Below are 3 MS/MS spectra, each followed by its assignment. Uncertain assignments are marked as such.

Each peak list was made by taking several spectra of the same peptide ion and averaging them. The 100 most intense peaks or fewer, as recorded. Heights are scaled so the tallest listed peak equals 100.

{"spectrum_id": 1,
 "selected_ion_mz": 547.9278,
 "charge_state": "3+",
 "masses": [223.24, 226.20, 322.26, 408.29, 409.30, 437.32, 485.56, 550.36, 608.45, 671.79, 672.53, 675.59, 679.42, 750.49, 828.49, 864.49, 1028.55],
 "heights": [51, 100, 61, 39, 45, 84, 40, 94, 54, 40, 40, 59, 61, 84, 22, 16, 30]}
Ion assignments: y3 at 408.29, y5 at 608.45, y8+++ at 322.26, y11++ at 671.79, b4 at 437.32, b5 at 550.36, b6 at 679.42, b7 at 750.49, a4 at 409.30
Match: DLAHIEAHM[+15.9949]EAFNK (prob. 99%)
Modifications: oxidation on M9; Bonds covered: 7 of 13

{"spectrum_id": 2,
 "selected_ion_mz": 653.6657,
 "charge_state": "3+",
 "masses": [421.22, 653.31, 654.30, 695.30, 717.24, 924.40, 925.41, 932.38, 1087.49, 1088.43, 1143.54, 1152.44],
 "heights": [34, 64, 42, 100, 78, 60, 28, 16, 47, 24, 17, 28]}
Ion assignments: y6 at 717.24, b6 at 695.30, b10 at 1143.54
Match: C[+57.0215]VKPPIIYGDVSRPNPM[+15.9949] (prob. 60%)

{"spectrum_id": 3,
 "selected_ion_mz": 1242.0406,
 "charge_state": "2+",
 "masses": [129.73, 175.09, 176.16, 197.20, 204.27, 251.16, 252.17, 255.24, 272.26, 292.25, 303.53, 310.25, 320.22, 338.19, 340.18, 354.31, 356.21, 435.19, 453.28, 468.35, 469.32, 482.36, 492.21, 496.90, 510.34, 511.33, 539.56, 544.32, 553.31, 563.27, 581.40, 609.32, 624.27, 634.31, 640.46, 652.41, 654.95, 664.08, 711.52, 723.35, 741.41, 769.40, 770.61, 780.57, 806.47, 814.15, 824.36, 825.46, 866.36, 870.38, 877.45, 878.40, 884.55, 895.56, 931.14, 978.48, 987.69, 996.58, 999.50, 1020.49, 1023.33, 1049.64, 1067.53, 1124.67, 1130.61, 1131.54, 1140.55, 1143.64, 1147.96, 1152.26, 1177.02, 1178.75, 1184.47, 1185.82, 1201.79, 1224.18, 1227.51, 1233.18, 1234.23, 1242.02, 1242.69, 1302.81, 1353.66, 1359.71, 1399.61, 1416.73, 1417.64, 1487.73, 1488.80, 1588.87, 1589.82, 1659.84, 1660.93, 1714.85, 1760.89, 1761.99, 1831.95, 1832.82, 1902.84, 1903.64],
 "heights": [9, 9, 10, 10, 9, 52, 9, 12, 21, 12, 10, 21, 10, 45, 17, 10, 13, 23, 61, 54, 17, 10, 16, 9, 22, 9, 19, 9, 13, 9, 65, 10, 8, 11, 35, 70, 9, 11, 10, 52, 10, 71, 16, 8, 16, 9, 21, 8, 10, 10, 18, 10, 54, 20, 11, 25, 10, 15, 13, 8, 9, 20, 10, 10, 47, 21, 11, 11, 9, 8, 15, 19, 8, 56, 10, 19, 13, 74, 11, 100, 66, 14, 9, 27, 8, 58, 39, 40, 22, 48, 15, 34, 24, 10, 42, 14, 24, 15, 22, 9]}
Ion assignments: y1 at 175.09, y2 at 272.26, y4 at 468.35, y5 at 539.56, y6 at 640.46, y7 at 769.40, y8 at 884.55, y9 at 999.50, y10 at 1130.61, y12 at 1302.81, y13 at 1359.71, y14 at 1416.73, y15 at 1487.73, y16 at 1588.87, y17 at 1659.84, y18 at 1760.89, y19 at 1831.95, y20 at 1902.84, y21++ at 987.69, y25++ at 1185.82, b2 at 251.16, b3 at 338.19, b4 at 453.28, b5 at 510.34, b6 at 581.40, b7 at 652.41, b8 at 723.35, b9 at 824.36, b10 at 895.56, b11 at 996.58, b12 at 1067.53, b13 at 1124.67, b16 at 1353.66, b19 at 1714.85, y2-NH3 at 255.24, y3-NH3 at 354.31, b3-H2O at 320.22, b4-H2O at 435.19, b5-H2O at 492.21, b6-H2O at 563.27, b7-H2O at 634.31, b9-H2O at 806.47, b10-H2O at 877.45, b11-H2O at 978.48, b12-H2O at 1049.64, a3 at 310.25, a5 at 482.36, a6 at 553.31, precursor-H2O++ at 1233.18, y4 M+1 at 469.32, b5 M+1 at 511.33, b9 M+1 at 825.46, y10 M+1 at 1131.54, y14 M+1 at 1417.64, y15 M+1 at 1488.80, y16 M+1 at 1589.82, y17 M+1 at 1660.93, y18 M+1 at 1761.99, y19 M+1 at 1832.82, y20 M+1 at 1903.64
Match: [+42.0106]-AHSN[+0.9840]GAAATATAGGGDMDDETAPVPR (prob. 99%)
Modifications: acetylation on the N-terminus and deamidation on N4; Bonds covered: 23 of 25

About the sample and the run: Sampled organism(s): Zea mays. Acquired with HCD fragmentation. Low-resolution MS/MS; allow 0.5 m/z on fragment masses.